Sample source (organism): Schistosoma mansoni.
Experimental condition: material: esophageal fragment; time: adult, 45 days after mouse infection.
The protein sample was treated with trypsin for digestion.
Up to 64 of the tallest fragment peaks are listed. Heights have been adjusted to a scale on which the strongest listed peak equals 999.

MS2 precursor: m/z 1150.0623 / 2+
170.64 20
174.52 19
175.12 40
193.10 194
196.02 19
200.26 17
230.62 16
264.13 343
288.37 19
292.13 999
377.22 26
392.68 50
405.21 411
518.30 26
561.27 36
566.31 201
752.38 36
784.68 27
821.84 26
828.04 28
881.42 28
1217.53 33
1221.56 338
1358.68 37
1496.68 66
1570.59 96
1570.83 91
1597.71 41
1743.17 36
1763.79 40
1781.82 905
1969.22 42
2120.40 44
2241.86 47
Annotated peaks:
| m/z | ion |
|---|---|
| 175.12 | y(1) +R |
| 566.31 | y(4) +FML |
| 752.38 | y(6) +AD |
| 881.42 | y(7) +E |
| 1221.56 | y(10) +PNE |
| 1496.68 | y(12) +FQ |
| 1781.82 | y(15) +PST |
| 292.13 | b(2) +[Carbamidomethyl]-YA |
| 405.21 | b(3) +I |
| 518.30 | b(4) +I |
| 193.10 | a(1) |
| 264.13 | a(2) |
| 377.22 | a(3) |
| 561.27 | internal-PSTFQ |
Candidate peptides: {"[Carbamidomethyl]-YAIIPSTFQPNEEADFMLR": "likely, 70%", "something else": "unlikely, 30%"}
Precursor neutral mass: 2298.110 Da